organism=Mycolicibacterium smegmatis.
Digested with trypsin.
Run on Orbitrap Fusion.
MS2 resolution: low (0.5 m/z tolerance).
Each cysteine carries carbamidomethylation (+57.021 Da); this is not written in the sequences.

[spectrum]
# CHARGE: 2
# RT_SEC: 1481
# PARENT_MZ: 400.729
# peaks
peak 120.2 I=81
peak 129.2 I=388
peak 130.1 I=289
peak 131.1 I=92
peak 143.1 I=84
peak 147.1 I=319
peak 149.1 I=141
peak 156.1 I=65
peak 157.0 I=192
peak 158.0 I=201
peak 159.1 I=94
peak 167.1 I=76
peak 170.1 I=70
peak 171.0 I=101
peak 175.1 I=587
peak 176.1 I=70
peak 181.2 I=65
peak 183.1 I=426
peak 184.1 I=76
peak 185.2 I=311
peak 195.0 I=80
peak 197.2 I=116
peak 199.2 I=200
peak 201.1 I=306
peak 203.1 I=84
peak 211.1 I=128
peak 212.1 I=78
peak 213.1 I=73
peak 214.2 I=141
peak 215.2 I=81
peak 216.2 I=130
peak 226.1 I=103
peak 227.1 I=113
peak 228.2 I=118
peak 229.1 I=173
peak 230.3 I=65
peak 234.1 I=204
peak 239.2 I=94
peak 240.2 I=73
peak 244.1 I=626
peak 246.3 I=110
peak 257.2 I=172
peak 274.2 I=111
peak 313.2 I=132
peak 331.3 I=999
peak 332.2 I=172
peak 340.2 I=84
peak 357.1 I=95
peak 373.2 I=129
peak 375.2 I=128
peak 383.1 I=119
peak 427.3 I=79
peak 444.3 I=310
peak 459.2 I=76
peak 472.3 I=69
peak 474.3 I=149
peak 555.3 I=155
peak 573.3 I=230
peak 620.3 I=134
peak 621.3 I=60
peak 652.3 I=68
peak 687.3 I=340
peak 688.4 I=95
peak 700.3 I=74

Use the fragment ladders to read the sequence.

The precursor ion at m/z 400.729 carries charge 2+, so its neutral mass is 799.443 Da.

y ions read from the C-terminal end; the starting point is water plus a proton (19.018):
y1 147.1: +128.1 = K/Q
y2 234.1: +87.0 = S
y3 331.3: +97.2 = P
y4 444.3: +113.0 = L/I
y6 687.3: +243.0 = a gap consistent with D + K/Q, or E + N, or G + W, or R + S
Last y -> MH+ (whole peptide): 113.2 = L/I

For the b series, read from the N-terminus and start from a proton (1.007):
b2 229.1: +228.1 = a gap consistent with D + L/I, or E + V, or M + P, or N + N
b3 357.1: +128.0 = K/Q

The complement of y 687.3 lies 114.9 from b 229.1: D

The sequence assigned to this spectrum is LDQLPSK, and its computed mass is 799.444 Da. These steps cannot tell L from I or K from Q.

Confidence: 0.99
Labelled peaks: 147.1 y1 | 234.1 y2 | 331.3 y3 | 444.3 y4 | 687.3 y6 | 229.1 b2 | 357.1 b3 | 129.2 y1-H2O | 427.3 y4-NH3 | 555.3 y5-NH3 | 211.1 b2-H2O | 201.1 a2 | 688.4 y6 isotope